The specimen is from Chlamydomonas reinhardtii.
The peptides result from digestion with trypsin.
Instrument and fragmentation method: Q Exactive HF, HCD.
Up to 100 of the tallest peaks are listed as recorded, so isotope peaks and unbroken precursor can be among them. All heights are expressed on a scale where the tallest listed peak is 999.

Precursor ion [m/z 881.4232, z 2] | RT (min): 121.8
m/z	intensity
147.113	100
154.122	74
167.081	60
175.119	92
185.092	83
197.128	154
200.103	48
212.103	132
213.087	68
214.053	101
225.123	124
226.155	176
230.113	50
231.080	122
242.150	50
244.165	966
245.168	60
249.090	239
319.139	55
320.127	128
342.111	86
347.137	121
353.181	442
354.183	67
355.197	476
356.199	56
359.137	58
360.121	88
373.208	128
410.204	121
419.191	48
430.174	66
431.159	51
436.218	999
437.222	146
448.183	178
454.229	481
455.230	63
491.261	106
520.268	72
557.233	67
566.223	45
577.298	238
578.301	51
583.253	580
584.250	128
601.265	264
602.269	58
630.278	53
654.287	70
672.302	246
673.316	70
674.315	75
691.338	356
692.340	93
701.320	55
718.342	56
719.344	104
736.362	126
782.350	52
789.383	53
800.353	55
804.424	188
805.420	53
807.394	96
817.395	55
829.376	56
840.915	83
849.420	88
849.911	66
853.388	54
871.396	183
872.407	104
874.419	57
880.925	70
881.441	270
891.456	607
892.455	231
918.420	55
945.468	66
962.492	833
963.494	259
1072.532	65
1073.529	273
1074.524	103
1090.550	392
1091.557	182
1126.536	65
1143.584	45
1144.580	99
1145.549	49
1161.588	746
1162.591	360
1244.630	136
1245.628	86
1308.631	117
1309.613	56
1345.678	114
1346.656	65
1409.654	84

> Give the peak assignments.
- y1 +K, 147.113
- y2 +P, 244.165
- y3 +E, 373.208
- y5 +GF, 577.298
- y6 +N, 691.338
- y7 +L, 804.424
- y8 +S, 891.456
- y9 +A, 962.492
- y10 +Q, 1090.550
- y11 +A, 1161.588
- y12 +M[Oxidation], 1308.631
- b2 +[Gln->pyro-Glu]-QI, 225.123
- b3 +Q, 353.181
- b4 +T, 454.229
- b5 +M[Oxidation], 601.265
- b6 +A, 672.302
- b7 +Q, 800.353
- b8 +A, 871.396
- y2-18, 226.155
- y3-18, 355.197
- y6-17, 674.315
- y9-17, 945.468
- y10-18, 1072.532
- y10-17, 1073.529
- y11-18, 1143.584
- y12-64, 1244.630
- y13-64, 1345.678
- y15-17^2+, 817.395
- b4-18, 436.218
- b5-18, 583.253
- b6-18, 654.287
- b7-64, 736.362
- b7-18, 782.350
- b8-64, 807.394
- b8-18, 853.388
- a2, 197.128
- int AQ, 200.103
- int QT-18, 212.103
- int QT, 230.113
- int TM[Oxidation]-18, 231.080
- int IQ, 242.150
- int TM[Oxidation], 249.090
- int NGF, 319.139
- int TM[Oxidation]A, 320.127
- int M[Oxidation]AQ, 347.137
- int QTM[Oxidation]A, 448.183
- y2 M+1, 245.168
- b3 M+1, 354.183
- y3-18 M+1, 356.199
- b4-18 M+1, 437.222
- b4 M+1, 455.230
- y5 M+1, 578.301
- b5 M+1, 602.269
- y6 M+1, 692.340
- b8 M+1, 872.407
- y8 M+1, 892.455
- y9 M+1, 963.494
- y10-17 M+1, 1074.524
- y10 M+1, 1091.557
- y11 M+1, 1162.591
- y12-64 M+1, 1245.628

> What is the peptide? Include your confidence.
[Gln->pyro-Glu]-QIQTM[Oxidation]AQASLNGFEPK
ID confidence: almost certain

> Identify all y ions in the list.
y1, y2, y3, y5, y6, y7, y8, y9, y10, y11 and y12.

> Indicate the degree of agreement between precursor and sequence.
Theoretical m/z 881.4274; mass error -4.8 ppm.

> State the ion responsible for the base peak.
At m/z 436.218 the ion is b4-18, which denotes the first 4 residues (QIQT), charge 1+ after loss of water.

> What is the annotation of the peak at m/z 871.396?
m/z 871.396 is b8: the first 8 residues (QIQTMAQA), charge 1+.